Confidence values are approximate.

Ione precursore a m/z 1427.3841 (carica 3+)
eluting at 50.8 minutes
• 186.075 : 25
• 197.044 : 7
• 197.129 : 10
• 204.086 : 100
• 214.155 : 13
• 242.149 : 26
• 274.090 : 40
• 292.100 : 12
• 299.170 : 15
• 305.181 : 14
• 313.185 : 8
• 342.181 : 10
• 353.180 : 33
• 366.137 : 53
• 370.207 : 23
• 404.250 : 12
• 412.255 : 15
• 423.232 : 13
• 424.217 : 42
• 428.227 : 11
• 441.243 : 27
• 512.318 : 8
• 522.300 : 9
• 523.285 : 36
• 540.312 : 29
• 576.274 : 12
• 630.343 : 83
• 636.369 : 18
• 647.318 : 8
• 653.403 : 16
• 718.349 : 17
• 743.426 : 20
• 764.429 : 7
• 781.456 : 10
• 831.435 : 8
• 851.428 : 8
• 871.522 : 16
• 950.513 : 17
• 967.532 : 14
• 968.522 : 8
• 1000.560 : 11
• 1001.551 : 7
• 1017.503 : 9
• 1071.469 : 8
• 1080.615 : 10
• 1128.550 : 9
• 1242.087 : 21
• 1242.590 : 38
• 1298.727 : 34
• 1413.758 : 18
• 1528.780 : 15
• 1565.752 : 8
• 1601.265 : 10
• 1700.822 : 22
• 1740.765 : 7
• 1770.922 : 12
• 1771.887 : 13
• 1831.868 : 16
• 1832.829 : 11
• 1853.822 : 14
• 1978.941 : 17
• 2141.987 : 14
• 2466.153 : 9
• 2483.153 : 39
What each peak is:
y3 305.181
y4 404.250
y6 630.343
y7 743.426
y8 871.522
y9 1000.560
y12 1298.727
y13 1413.758
y14 1528.780
y16 1700.822
y17 1831.868
y18 1978.941
y19 2141.987
y22 2483.153
y22 2+ 1242.087
b2 242.149
b3 370.207
b4 441.243
b5 540.312
b6 653.403
b7 781.456
b8 967.532
b9 1080.615
y22-NH3 2466.153
b3-NH3 353.180
b4-H2O 423.232
b4-NH3 424.217
b5-H2O 522.300
b5-NH3 523.285
b6-NH3 636.369
b7-NH3 764.429
b8-NH3 950.513
a2 214.155
a5 512.318
int(VP) 197.129
int(QAV) 299.170
int(LQA) 313.185
int(PML) 342.181
int(LQAV) 412.255
int(LQW) 428.227
y22 2+ M+1 1242.590
Peptide call: QLQAVLQWIAASQFNVPMLYFMGDDDGQLEKLPEVSAK
Est. probability: 99%
Calculated mass: 4279.1334 Da
Explained intensity: 67%
Cleavages seen: 22 of 37
Protein: A-kinase anchor protein 4 (AKAP4, A0A8U0MUB6)
Measured neutral mass: 4279.130 Da
Stretches of unproven order: Q1-L2, A10-V16, P17-L19, G23-D24, G27-L29, P33-E34, S36-K38

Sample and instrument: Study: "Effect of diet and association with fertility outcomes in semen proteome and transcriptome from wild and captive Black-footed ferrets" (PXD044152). Sample from Mustela nigripes. The sample was digested using trypsin.